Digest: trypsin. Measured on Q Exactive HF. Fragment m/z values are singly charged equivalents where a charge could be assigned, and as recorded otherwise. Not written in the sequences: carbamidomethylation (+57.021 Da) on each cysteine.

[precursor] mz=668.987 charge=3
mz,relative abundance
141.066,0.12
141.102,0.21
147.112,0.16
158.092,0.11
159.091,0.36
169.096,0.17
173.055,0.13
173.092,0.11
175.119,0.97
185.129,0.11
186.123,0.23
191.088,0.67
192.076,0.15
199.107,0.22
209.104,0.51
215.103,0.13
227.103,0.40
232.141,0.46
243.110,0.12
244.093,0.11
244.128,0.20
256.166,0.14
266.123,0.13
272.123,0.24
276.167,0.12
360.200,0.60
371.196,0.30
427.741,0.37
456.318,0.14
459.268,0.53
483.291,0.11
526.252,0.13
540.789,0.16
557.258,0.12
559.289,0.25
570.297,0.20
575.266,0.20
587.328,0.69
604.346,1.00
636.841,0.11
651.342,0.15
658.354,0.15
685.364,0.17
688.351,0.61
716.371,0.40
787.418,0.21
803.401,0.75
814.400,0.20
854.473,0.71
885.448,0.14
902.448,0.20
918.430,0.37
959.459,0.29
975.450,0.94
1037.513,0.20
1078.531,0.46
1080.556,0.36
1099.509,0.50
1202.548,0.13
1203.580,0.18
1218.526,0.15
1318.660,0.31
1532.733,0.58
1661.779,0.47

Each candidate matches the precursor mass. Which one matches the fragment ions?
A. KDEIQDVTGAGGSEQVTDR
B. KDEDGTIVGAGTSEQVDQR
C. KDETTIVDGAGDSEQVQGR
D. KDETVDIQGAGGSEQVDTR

C (KDETTIVDGAGDSEQVQGR).

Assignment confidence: very strong
Identified fragments:
  175.119 y1
  975.450 y9
  803.401 y7
  587.328 y5
  688.351 b6
  360.200 y3
  459.268 y4
  232.141 y2
  716.371 y6
  227.103 b2-NH3
  918.430 y8
  959.459 b9
  272.123 internal VDG
  787.418 b7
  902.448 b8
  244.128 b2
  575.266 b5
  570.297 y5-NH3
  1218.526 y12
  173.055 internal DG
  1202.548 b12
  215.103 internal VD
  557.258 b5-H2O
  244.093 internal DGA
  158.092 y1-NH3